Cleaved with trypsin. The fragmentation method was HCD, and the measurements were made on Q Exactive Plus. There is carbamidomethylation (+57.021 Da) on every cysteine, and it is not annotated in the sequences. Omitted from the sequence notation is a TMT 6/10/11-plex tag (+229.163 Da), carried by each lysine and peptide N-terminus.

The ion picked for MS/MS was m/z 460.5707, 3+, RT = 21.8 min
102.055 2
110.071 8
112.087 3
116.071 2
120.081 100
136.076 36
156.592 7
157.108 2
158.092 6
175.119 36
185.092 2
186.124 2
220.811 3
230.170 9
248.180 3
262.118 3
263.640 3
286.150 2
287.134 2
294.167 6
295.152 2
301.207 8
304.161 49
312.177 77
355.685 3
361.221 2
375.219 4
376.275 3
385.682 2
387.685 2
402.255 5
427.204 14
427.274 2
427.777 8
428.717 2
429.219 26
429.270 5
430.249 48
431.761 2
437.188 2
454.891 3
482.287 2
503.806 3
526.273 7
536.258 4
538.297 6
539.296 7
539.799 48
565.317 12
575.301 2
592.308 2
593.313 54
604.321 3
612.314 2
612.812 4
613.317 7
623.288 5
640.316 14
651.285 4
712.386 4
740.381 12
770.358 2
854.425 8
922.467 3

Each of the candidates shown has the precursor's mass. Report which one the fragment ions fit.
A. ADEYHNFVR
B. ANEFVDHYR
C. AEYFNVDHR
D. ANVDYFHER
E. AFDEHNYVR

The answer is C, AEYFNVDHR.

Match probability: 0.99
Assigned peaks: 102.055 imm E | 110.071 imm H | 112.087 imm R-NH3 | 120.081 imm F | 136.076 imm Y | 156.592 y2++ | 157.108 y1-H2O | 158.092 y1-NH3 | 175.119 y1 | 230.170 cleaved tag | 262.118 int FN | 263.640 y4++ | 294.167 y2-H2O | 295.152 y2-NH3 | 301.207 b1 | 312.177 y2 | 385.682 y6-NH3++ | 402.255 a2 | 427.204 y3 | 430.249 b2 | 454.891 precursor-NH3+++ | 526.273 y4 | 565.317 a3 | 575.301 b3-H2O | 593.313 b3 | 623.288 y5-NH3 | 640.316 y5 | 712.386 a4 | 740.381 b4 | 770.358 y6-NH3 | 854.425 b5